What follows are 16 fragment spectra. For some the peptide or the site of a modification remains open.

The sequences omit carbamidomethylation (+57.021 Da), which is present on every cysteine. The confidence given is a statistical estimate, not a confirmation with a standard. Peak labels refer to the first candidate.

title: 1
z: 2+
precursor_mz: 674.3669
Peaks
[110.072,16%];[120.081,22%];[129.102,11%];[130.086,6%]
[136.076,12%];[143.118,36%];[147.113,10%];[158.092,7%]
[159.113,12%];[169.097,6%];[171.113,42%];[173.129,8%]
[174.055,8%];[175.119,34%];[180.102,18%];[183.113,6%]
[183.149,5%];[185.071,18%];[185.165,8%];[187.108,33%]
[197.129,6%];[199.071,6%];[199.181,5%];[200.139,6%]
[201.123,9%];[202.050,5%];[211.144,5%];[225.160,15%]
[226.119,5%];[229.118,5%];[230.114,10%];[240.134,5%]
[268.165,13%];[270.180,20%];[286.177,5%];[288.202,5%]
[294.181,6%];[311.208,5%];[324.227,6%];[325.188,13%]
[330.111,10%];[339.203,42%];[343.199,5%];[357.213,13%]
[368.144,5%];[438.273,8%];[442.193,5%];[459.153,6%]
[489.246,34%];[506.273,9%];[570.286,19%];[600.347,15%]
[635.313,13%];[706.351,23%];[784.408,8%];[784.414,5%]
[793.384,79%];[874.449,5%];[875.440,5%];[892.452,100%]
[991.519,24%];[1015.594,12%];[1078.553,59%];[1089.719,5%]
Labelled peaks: none made
Possible identities: unassigned
Precursor neutral mass: 1346.719 Da

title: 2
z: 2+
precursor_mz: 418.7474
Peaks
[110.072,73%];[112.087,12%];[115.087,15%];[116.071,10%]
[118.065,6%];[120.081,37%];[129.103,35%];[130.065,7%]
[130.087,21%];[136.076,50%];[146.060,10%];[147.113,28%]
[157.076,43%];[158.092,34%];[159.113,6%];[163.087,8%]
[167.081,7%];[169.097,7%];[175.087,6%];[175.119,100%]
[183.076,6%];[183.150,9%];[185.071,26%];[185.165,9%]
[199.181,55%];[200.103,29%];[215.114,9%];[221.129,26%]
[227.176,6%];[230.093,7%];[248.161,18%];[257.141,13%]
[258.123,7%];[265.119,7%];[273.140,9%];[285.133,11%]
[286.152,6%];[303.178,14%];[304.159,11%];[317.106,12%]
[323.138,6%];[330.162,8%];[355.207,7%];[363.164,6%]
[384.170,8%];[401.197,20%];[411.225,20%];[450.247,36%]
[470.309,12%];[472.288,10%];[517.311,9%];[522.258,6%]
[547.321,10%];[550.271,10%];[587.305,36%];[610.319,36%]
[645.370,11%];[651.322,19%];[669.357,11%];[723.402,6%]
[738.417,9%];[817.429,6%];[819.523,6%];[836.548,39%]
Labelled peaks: none made
Possible identities: unassigned
Precursor neutral mass: 835.480 Da

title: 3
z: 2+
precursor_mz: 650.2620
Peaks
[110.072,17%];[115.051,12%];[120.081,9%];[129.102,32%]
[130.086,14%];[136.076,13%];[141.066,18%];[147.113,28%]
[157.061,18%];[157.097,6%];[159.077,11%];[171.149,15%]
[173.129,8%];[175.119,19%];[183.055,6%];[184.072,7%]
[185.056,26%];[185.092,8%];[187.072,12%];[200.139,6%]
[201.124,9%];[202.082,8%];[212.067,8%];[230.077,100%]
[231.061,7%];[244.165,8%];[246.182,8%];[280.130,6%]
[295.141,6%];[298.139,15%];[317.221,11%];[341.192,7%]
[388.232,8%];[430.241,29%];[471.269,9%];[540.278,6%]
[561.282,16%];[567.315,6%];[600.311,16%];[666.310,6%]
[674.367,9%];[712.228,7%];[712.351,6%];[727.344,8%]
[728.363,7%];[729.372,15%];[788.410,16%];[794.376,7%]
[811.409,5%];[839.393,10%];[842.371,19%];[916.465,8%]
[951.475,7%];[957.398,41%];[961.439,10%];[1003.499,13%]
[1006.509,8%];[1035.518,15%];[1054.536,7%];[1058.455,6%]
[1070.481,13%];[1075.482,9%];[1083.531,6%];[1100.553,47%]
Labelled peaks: none made
Possible identities: no peptide assigned
Precursor neutral mass: 1298.509 Da

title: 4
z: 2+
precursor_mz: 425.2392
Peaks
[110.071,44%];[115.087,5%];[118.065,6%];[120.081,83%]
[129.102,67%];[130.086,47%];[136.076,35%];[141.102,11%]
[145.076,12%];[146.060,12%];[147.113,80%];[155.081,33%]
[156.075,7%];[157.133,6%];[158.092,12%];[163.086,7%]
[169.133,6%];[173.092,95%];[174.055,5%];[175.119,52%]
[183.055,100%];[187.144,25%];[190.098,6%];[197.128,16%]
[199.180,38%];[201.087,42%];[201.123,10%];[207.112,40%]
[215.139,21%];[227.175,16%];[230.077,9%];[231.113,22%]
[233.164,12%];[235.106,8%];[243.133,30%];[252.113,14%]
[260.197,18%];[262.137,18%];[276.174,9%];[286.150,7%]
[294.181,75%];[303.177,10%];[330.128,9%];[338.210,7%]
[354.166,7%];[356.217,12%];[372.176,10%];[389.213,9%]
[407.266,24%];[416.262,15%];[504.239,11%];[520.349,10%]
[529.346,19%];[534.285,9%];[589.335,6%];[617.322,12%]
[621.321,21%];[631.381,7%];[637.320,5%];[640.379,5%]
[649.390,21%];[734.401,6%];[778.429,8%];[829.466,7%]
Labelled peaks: none made
Possible identities: no peptide assigned
Precursor neutral mass: 848.464 Da

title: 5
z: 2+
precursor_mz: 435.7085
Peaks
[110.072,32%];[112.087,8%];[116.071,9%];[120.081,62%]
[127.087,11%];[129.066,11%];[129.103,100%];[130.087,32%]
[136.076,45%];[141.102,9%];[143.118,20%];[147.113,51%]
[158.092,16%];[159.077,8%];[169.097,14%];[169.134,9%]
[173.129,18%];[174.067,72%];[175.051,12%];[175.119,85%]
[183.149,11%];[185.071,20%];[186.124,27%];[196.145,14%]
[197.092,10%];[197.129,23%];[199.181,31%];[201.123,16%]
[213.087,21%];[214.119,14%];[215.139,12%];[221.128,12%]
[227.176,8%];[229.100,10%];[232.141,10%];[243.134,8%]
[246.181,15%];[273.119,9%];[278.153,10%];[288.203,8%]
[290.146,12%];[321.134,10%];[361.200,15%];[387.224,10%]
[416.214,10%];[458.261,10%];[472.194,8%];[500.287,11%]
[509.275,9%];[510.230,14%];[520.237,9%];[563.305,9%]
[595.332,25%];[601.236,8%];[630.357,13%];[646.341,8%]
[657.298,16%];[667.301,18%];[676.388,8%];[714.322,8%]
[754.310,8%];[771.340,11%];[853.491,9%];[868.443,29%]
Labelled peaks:
mz,ion
175.119,y1 +R
290.146,y2 +D
510.230,y4 +GY
657.298,y5 +F
771.340,y6 +N
214.119,b2 +VN
158.092,y1-NH3
273.119,y2-NH3
754.310,y6-NH3
197.092,b2-NH3
186.124,a2
112.087,imm R-NH3
120.081,imm F
136.076,imm Y
Possible identities:
  VNFGYDR	0.85
  other	0.15
Precursor mass error: -0.8 ppm
Explained intensity: 28%
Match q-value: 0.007
Precursor neutral mass: 869.402 Da
Stretches of unproven order: G4-Y5

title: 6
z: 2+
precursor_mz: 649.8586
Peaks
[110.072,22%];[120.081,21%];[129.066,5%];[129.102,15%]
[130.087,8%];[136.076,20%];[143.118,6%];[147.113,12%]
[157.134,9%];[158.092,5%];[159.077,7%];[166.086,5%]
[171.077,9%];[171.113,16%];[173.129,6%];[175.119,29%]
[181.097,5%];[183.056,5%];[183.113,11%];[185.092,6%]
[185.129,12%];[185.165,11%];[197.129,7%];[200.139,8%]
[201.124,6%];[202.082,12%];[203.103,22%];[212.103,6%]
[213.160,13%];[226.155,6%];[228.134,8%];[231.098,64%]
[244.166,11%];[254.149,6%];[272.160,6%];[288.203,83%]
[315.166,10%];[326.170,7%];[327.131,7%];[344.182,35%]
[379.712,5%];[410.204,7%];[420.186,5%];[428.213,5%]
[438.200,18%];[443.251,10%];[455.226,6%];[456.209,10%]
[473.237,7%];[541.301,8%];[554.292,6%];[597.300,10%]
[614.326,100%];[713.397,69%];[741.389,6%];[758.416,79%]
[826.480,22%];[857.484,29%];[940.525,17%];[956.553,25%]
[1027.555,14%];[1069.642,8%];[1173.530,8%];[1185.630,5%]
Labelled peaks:
mz,ion
175.119,y1 +R
288.203,y2 +L
614.326,y5 +PND
713.397,y6 +V
826.480,y7 +I
940.525,y8 +N
1027.555,y9 +S
1185.630,y11 +GT
171.113,b2 +LG
272.160,b3 +T
473.237,b5 +SN
158.092,y1-NH3
597.300,y5-NH3
254.149,b3-H2O
455.226,b5-H2O
456.209,b5-NH3
143.118,a2
244.166,a3
159.077,GT internal
185.165,IV-CO internal
197.129,VP internal
200.139,NI-CO internal
202.082,SN internal
212.103,PN internal
213.160,IV internal
228.134,NI internal
315.166,SNI internal
327.131,PND internal
Possible identities:
  LGTSNIVPNDLR	0.99
Precursor mass error: +2.8 ppm
Explained intensity: 49%
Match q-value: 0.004
Precursor neutral mass: 1297.703 Da
Stretches of unproven order: P8-D10

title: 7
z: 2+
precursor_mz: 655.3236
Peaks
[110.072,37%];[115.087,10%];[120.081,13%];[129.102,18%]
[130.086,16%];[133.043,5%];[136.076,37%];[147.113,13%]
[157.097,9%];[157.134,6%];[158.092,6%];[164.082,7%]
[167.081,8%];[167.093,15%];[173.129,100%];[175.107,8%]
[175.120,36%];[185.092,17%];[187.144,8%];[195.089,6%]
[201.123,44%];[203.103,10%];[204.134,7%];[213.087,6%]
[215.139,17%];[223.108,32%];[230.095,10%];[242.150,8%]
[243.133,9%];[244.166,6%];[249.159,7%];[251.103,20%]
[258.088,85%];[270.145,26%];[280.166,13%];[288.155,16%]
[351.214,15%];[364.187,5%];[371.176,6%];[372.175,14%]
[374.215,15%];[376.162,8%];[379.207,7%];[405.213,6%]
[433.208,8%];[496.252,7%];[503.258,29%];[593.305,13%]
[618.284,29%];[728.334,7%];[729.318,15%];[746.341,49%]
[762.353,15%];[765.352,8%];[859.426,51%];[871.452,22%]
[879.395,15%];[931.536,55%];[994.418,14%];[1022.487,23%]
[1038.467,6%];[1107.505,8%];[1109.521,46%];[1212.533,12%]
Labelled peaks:
mz,ion
175.120,y1 +R
1022.487,y9
1109.521,y10 +S
201.123,b2 +SL
288.155,b3 +S
158.092,y1-NH3
270.145,b3-H2O
173.129,a2
136.076,imm Y
Possible identities:
  SLSQEYGVPSSR	0.40
  other	0.60
Precursor neutral mass: 1308.633 Da

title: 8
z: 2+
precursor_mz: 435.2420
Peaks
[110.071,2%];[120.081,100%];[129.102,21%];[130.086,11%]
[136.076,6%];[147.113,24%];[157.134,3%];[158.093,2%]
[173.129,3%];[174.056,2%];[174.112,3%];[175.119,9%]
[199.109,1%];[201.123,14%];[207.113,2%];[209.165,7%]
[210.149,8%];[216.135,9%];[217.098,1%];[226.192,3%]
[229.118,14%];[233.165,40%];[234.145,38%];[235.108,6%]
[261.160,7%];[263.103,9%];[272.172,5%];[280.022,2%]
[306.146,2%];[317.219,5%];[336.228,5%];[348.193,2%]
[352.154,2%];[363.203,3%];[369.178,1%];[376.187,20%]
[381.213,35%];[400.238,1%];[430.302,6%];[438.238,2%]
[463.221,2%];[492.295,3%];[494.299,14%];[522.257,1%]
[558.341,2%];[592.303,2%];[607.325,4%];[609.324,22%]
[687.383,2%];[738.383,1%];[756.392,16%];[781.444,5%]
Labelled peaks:
mz,ion
147.113,y1 +K
234.145,y2 +S
381.213,y3 +F
494.299,y4 +I
609.324,y5 +D
756.392,y6 +F
261.160,b2 +LF
376.187,b3 +D
129.102,y1-H2O
130.086,y1-NH3
216.135,y2-H2O
363.203,y3-H2O
592.303,y5-NH3
738.383,y6-H2O
233.165,a2
348.193,a3
201.123,DI-CO internal
207.113,FS-CO internal
217.098,FS-H2O internal
229.118,DI internal
235.108,FS internal
263.103,FD internal
463.221,DIFS internal
120.081,imm F
Possible identities:
  LFDIFSK	0.95
Precursor mass error: -0.0 ppm
Explained intensity: 81%
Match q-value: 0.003
Precursor neutral mass: 868.469 Da
Stretches of unproven order: none

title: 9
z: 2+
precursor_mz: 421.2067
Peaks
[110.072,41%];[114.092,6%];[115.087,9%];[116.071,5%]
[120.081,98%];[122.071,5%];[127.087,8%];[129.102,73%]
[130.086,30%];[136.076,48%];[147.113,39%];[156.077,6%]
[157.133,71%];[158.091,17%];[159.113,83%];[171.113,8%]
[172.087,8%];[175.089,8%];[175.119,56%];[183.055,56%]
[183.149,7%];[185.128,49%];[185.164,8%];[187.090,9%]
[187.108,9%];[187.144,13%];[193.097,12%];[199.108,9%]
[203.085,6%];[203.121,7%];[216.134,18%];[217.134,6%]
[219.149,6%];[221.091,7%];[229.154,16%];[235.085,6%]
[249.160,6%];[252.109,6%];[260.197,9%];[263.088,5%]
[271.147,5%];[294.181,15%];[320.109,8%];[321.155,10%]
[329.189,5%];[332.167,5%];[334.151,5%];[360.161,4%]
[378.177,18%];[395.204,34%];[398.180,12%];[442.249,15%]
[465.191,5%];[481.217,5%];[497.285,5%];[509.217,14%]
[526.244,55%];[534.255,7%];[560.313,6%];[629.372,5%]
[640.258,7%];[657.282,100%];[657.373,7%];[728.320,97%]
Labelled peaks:
mz,ion
175.119,y1 +R
395.204,y3 +GY
526.244,y4 +M
657.282,y5 +M
728.320,y6 +A
185.128,b2 +IA
158.091,y1-NH3
321.155,y2-NH3
378.177,y3-NH3
509.217,y4-NH3
640.258,y5-NH3
157.133,a2
175.089,AM-CO internal
193.097,GY-CO internal
203.085,AM internal
221.091,GY internal
263.088,MM internal
320.109,MMG internal
136.076,imm Y
Possible identities:
  IAMMGYR	0.90
Precursor mass error: +0.3 ppm
Explained intensity: 46%
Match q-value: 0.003
Precursor neutral mass: 840.399 Da
Stretches of unproven order: G5-Y6

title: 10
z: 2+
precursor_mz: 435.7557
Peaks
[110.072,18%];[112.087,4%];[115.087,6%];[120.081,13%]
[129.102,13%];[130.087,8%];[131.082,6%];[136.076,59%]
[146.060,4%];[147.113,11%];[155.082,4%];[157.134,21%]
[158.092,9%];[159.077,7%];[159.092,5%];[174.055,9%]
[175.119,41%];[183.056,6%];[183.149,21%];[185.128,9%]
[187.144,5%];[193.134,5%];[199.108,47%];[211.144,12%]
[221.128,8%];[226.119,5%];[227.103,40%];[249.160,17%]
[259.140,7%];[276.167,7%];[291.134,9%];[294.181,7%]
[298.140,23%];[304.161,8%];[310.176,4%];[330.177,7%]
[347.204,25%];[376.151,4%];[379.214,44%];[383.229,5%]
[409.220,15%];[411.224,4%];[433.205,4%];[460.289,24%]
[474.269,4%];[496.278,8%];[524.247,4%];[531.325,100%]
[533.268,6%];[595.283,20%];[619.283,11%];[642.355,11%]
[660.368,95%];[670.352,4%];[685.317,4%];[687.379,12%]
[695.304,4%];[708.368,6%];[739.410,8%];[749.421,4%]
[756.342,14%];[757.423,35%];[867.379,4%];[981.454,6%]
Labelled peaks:
mz,ion
175.119,y1 +R
276.167,y2 +T
347.204,y3 +A
460.289,y4 +I
531.325,y5 +A
660.368,y6 +E
757.423,y7 +P
379.214,y7²⁺
211.144,b2 +LP
411.224,b4 +EA
158.092,y1-NH3
259.140,y2-NH3
330.177,y3-NH3
642.355,y6-H2O
739.410,y7-H2O
193.134,b2-H2O
183.149,a2
383.229,a4
157.134,AI-CO internal
185.128,AI internal
199.108,PE-CO internal
227.103,PE internal
298.140,PEA internal
112.087,imm R-NH3
Possible identities:
  LPEAIATR	0.90
  LPEALATR	0.05
I/L variants: identical fragment masses.
Precursor mass error: -0.3 ppm
Explained intensity: 62%
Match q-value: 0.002
Precursor neutral mass: 869.497 Da
Stretches of unproven order: none

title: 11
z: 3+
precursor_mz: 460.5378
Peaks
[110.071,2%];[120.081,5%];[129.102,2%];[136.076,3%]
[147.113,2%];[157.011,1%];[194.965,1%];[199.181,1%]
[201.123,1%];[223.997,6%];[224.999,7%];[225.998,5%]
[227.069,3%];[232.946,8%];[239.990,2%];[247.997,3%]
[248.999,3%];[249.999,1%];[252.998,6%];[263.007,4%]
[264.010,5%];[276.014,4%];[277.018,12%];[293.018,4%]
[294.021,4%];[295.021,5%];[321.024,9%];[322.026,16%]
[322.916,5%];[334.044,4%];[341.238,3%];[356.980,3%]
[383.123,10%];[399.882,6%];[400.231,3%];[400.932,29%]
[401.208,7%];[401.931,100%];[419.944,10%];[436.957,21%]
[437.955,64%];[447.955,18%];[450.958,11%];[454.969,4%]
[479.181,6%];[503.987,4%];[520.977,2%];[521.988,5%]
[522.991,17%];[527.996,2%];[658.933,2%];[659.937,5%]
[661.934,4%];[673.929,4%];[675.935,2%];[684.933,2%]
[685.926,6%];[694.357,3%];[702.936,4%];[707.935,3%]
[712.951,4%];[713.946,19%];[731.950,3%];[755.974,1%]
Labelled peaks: none made
Possible identities: unidentified
Precursor neutral mass: 1378.592 Da

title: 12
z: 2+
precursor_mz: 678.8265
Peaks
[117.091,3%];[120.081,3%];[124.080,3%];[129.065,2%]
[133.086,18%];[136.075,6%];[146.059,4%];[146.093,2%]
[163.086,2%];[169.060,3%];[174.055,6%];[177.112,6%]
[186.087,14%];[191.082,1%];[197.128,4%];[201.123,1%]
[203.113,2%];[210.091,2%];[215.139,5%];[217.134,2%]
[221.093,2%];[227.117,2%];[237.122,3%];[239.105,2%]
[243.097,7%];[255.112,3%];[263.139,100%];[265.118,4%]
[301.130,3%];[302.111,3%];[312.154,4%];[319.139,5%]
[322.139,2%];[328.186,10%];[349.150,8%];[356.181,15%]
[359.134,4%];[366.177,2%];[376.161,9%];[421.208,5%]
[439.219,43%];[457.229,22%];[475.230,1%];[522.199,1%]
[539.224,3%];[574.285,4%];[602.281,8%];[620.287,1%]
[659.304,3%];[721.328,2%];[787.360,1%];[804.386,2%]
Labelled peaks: none made
Possible identities: no reliable match
Precursor neutral mass: 1355.638 Da

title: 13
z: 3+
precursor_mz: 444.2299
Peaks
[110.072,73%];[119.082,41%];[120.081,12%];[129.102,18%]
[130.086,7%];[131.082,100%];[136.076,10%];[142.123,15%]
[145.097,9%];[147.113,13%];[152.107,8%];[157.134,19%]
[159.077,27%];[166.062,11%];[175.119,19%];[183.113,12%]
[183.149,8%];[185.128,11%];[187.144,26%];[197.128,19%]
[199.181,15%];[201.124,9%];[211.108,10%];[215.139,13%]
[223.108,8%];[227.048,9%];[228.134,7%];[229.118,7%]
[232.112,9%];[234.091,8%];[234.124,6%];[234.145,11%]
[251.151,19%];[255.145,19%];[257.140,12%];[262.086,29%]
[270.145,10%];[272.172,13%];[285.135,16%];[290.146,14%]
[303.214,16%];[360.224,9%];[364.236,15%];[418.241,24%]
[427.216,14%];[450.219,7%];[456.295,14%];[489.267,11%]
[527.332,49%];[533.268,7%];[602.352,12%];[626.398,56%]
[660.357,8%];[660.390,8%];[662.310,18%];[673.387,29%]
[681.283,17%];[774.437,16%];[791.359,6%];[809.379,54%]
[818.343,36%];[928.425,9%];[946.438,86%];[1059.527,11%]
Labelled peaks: none made
Possible identities: unknown
Precursor neutral mass: 1329.668 Da

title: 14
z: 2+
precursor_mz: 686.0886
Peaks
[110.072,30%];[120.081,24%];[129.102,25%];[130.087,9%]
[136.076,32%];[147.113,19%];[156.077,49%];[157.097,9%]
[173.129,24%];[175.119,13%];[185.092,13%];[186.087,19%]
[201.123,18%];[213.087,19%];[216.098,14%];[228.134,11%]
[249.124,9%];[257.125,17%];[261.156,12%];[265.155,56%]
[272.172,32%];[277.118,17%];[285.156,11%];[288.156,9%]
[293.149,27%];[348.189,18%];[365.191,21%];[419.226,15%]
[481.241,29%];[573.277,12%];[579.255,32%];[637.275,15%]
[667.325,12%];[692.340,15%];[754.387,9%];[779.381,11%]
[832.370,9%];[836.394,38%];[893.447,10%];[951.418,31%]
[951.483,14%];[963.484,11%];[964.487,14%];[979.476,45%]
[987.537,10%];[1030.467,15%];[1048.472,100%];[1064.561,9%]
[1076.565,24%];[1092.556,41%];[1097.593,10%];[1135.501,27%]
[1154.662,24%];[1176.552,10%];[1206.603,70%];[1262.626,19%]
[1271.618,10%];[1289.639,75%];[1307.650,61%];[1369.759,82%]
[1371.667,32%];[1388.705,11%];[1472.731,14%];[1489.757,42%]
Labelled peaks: none made
Possible identities: not identified
Precursor neutral mass: 1370.163 Da

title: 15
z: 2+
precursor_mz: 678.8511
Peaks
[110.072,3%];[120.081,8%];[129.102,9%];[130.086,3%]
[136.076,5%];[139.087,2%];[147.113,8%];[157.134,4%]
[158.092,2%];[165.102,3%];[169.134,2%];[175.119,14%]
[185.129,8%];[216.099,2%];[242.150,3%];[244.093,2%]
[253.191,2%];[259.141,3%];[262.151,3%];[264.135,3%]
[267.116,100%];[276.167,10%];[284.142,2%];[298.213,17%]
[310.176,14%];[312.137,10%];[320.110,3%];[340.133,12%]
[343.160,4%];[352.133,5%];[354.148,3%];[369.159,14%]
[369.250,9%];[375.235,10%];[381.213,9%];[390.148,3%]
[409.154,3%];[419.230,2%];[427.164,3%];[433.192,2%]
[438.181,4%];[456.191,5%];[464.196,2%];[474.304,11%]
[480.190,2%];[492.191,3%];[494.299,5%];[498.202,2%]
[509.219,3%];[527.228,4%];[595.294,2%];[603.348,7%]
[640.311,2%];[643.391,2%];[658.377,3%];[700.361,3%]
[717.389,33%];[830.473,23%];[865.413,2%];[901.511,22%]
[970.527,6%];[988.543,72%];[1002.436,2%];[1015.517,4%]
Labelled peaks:
mz,ion
175.119,y1 +R
262.151,y2 +S
375.235,y3 +L
603.348,y5 +ID
717.389,y6 +N
830.473,y7 +L
527.228,b4
640.311,b5 +L
158.092,y1-NH3
700.361,y6-NH3
509.219,b4-H2O
110.072,imm H
Possible identities:
  LHM[+15.9949]ELNIDLSR	0.40
  LHM[+15.9949]LENIDLSR	0.20
  other	0.40
The peaks leave doubt about the order of one residue pair.
Precursor neutral mass: 1355.688 Da

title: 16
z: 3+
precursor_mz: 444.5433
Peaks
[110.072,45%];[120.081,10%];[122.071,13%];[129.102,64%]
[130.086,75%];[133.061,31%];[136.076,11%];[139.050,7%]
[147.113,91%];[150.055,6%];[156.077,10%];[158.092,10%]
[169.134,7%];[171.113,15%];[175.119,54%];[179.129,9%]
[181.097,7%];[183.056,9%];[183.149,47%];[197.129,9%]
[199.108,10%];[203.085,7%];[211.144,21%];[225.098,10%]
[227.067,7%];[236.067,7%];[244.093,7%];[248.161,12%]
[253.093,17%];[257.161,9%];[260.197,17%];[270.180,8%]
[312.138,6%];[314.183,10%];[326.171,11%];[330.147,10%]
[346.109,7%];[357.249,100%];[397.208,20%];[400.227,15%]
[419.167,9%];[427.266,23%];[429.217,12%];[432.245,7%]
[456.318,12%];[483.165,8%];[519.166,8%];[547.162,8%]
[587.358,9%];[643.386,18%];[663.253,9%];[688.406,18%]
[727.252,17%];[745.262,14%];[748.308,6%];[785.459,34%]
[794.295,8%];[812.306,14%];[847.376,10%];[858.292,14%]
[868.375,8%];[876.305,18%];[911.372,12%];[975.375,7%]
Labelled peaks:
mz,ion
147.113,y1 +K
260.197,y2 +I
357.249,y3 +P
179.129,y3²⁺
456.318,y4 +V
587.358,y5 +M
688.406,y6 +T
785.459,y7 +P
547.162,b4
745.262,b6 +PT
876.305,b7 +M
975.375,b8 +V
129.102,y1-H2O
130.086,y1-NH3
346.109,b3-CH4SO
483.165,b4-CH4SO
727.252,b6-H2O
812.306,b7-CH4SO
858.292,b7-H2O
911.372,b8-CH4SO
519.166,a4
169.134,VP-CO internal
171.113,PT-CO internal
181.097,PT-H2O internal
183.149,PI-CO internal
197.129,VP internal
199.108,PT internal
211.144,PI internal
225.098,DH-CO internal
253.093,DH internal
312.138,PTM-H2O internal
330.147,PTM internal
429.217,PTMV internal
110.072,imm H
Possible identities:
  M[+15.9949]M[+15.9949]DHPTMVPIK	0.99
Precursor mass error: -0.2 ppm
Explained intensity: 68%
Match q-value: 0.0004
Precursor neutral mass: 1330.608 Da
Stretches of unproven order: M1-H4

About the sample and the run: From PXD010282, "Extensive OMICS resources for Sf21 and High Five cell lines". Species listed for the study: Spodoptera frugiperda and Trichoplusia ni. Proteins were digested with trypsin. Processing: isotope clusters collapsed and converted to charge 1; other peaks left as measured.